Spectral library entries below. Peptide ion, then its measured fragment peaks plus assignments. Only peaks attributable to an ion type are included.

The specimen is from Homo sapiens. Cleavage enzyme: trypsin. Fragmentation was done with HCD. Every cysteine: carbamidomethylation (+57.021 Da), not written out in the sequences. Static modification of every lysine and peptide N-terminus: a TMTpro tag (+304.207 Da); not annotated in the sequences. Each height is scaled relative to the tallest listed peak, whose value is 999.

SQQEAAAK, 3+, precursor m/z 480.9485
305.215 (346) (tag ion)
392.247 (293) (b1)
451.321 (999) (y1)
502.294 (95) (b2-H2O)
520.306 (478) (b2)
522.357 (445) (y2)
593.395 (255) (y3)
648.364 (307) (b3)
664.430 (130) (y4)
777.405 (119) (b4)
Match confidence: 0.99

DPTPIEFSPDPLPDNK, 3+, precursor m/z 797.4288
120.081 (390) (Imm-F)
183.149 (398) (PI-CO internal)
185.092 (144) (SP internal)
211.144 (171) (PI internal)
213.087 (466) (PD internal)
300.118 (74) (SPD internal)
305.215 (150) (tag ion)
310.139 (129) (PDP internal)
340.186 (202) (PIE internal)
389.226 (424) (y4++)
420.243 (486) (b1)
445.768 (71) (y5++)
451.321 (309) (y1)
565.364 (350) (y2)
600.333 (232) (y8++)
618.341 (643) (b3)
680.391 (200) (y3)
777.443 (999) (y4)
800.484 (75) (a5)
828.479 (189) (b5)
890.528 (212) (y5)
957.521 (282) (b6)
987.580 (141) (y6)
1191.620 (84) (b8)
1192.626 (92) (b8 13C)
Match confidence: 0.99